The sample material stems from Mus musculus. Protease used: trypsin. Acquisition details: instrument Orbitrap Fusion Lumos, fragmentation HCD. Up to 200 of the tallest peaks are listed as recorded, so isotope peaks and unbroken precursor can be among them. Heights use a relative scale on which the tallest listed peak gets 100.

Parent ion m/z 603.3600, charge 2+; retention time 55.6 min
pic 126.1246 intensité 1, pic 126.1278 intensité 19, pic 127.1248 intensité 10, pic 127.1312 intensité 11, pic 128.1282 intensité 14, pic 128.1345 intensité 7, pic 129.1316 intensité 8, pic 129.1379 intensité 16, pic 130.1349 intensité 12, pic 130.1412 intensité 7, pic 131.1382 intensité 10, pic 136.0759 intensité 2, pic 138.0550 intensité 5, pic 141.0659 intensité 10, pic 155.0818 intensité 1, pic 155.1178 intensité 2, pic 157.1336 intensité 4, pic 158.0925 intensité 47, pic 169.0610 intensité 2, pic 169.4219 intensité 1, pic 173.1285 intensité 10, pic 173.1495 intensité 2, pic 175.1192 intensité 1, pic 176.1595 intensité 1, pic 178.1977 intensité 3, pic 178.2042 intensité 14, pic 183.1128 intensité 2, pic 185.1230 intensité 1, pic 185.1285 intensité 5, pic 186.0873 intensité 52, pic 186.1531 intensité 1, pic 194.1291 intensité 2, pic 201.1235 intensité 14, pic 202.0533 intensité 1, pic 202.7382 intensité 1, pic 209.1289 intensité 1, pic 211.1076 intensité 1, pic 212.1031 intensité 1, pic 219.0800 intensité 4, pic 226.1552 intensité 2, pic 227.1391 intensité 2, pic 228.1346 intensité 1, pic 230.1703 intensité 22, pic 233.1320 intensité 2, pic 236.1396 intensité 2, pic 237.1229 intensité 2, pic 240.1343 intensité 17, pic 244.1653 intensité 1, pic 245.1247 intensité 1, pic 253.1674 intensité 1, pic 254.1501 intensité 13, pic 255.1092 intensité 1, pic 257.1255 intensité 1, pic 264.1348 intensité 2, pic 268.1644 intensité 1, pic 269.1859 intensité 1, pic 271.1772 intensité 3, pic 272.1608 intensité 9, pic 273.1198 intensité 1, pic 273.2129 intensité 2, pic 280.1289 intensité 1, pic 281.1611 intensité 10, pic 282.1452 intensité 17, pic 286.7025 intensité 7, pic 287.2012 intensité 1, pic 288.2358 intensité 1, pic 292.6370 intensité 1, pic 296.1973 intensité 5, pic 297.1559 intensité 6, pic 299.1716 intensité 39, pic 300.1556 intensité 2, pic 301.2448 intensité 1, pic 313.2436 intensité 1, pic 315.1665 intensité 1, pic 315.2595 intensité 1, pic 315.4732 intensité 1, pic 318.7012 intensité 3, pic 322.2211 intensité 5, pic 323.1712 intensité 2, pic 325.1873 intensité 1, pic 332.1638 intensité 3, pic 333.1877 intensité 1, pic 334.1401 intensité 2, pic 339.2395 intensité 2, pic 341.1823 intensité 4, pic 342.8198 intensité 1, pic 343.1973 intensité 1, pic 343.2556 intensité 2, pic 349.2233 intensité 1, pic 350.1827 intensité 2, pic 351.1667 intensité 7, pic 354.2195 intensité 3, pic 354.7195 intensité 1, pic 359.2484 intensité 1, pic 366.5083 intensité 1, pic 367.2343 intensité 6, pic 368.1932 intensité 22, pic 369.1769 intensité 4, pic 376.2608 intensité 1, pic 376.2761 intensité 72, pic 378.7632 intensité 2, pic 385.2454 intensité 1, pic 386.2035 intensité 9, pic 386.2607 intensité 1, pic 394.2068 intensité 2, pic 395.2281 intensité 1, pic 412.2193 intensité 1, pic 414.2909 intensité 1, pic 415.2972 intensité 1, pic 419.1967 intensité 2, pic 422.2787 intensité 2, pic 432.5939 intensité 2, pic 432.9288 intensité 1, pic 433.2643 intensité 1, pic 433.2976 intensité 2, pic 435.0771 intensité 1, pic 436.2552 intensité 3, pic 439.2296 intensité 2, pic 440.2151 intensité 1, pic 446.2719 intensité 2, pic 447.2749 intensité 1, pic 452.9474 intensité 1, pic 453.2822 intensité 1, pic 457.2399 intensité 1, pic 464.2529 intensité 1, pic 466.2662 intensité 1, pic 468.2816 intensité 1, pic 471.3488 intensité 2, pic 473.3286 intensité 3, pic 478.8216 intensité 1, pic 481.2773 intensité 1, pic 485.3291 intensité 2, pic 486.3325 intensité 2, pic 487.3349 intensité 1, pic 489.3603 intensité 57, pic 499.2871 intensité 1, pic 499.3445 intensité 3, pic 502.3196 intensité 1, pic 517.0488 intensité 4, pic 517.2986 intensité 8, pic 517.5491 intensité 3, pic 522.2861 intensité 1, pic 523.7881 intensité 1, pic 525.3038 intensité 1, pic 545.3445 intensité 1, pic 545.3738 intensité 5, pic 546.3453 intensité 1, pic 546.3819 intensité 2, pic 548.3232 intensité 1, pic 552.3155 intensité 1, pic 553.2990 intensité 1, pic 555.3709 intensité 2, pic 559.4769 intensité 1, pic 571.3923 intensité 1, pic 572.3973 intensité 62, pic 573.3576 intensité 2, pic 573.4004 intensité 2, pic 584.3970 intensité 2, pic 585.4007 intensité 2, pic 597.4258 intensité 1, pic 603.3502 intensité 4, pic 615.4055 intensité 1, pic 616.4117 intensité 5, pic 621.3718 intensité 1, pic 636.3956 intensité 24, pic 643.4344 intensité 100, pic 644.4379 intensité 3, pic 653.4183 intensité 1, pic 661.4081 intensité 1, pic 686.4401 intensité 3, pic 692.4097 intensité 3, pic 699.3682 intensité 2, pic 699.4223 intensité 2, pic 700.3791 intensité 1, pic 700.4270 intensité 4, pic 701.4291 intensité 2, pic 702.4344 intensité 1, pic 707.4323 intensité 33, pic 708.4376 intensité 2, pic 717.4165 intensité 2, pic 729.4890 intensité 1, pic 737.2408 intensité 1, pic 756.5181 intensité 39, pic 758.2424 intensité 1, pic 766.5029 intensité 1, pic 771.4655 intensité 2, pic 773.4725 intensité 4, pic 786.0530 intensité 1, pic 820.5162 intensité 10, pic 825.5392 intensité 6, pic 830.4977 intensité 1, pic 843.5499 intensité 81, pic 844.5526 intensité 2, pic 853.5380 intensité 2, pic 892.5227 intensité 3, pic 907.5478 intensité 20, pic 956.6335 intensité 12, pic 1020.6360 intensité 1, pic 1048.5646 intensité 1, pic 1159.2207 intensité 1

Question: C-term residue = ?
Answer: It is lysine (K).

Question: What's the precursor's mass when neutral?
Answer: First m/z − 1.00728, then × 2: 1204.705 Da.

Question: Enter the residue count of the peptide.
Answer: 9 residues long.

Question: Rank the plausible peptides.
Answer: NALSLAM(+15.99)LK(+229.16) (firm)

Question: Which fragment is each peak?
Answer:
126.12  reporter ion
126.13  reporter ion
127.12  reporter ion
127.13  reporter ion
128.13  reporter ion
128.13  reporter ion
129.13  reporter ion
129.14  reporter ion
130.13  reporter ion
130.14  reporter ion
131.14  reporter ion
157.13  int. AL-CO
158.09  a2
169.06  b2-NH3
173.13  int. LS-CO
183.11  int. LS-H2O
185.13  int. AL
186.09  b2
201.12  int. LS
219.08  int. AM(+15.99)
230.17  whole tag
254.15  int. ALS-H2O
271.18  a3
272.16  int. ALS
281.16  b3-H2O
282.15  b3-NH3
299.17  b3
322.22  y4-CH4SO++
332.16  int. LAM(+15.99)
354.22  y4++
354.72  y4++ M+1
359.25  y1-NH3
368.19  b4-H2O
369.18  b4-NH3
376.28  y1
385.25  int. ALSL
386.20  b4
419.20  int. SLAM(+15.99)
471.35  y2-H2O
481.28  b5-H2O
489.36  y2
499.29  b5
552.32  b6-H2O
553.30  b6-NH3
572.40  y3-CH4SO
573.40  y3-CH4SO M+1
636.40  y3
643.43  y4-CH4SO
644.44  y4-CH4SO M+1
707.43  y4
708.44  y4 M+1
756.52  y5-CH4SO
820.52  y5
843.55  y6-CH4SO
844.55  y6-CH4SO M+1
907.55  y6
956.63  y7-CH4SO
1020.64  y7